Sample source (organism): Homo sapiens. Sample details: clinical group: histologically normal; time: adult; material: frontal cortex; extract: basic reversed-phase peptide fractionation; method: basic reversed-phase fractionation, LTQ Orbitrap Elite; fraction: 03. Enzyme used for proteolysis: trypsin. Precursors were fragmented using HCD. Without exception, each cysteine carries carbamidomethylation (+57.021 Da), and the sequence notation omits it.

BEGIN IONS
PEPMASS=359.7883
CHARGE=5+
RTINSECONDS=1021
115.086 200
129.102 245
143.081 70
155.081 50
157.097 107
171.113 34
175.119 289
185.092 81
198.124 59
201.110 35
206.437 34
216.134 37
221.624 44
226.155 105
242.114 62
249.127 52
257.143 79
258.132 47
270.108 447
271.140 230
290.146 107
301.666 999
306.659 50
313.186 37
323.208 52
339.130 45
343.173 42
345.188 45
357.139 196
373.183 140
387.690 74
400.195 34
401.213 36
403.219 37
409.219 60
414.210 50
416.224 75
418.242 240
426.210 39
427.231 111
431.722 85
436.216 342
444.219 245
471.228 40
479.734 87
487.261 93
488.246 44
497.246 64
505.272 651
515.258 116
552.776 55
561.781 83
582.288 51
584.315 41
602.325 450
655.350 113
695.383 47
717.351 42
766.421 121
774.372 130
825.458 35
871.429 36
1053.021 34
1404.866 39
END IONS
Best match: AAN[Deamidated]RTPPKSPGDPSKDR 0.99
Share of listed intensity explained: 77%
Source protein: Tubulin polymerization-promoting protein (TPPP, O94811)
Taxon: Homo sapiens
Precursor neutral mass: 1793.905 Da
Order taken from the database: N3-R4, P7-K8
Fragment matches: 115.09 = a2 | 143.08 = b2 | 155.08 = int. PG | 157.10 = int. SP-28 | 175.12 = y1 | 185.09 = int. SP | 198.12 = int. KS-18 | 201.11 = y3-17(2+) | 216.13 = int. KS | 226.16 = int. PK | 242.11 = int. SPG | 249.13 = b5-18(2+) | 258.13 = b5(2+) | 270.11 = int. PGD | 290.15 = y2 | 301.67 = y5(2+) | 306.66 = b6(2+) | 313.19 = int. PKS | 323.21 = int. PPK | 343.17 = int. AN[Deamidated]R | 357.14 = int. SPGD | 373.18 = int. N[Deamidated]RT | 387.69 = y7(2+) | 401.21 = y3-17 | 414.21 = b4 | 418.24 = y3 | 436.22 = y8(2+) | 444.22 = int. AN[Deamidated]RT | 479.73 = y9(2+) | 487.26 = y4-18 | 488.25 = y4-17 | 497.25 = b5-18 | 505.27 = y4 | 515.26 = b5 | 582.29 = int. PKSPGD | 584.32 = y5-18 | 602.33 = y5 | 717.35 = y6 | 774.37 = y7 | 871.43 = y8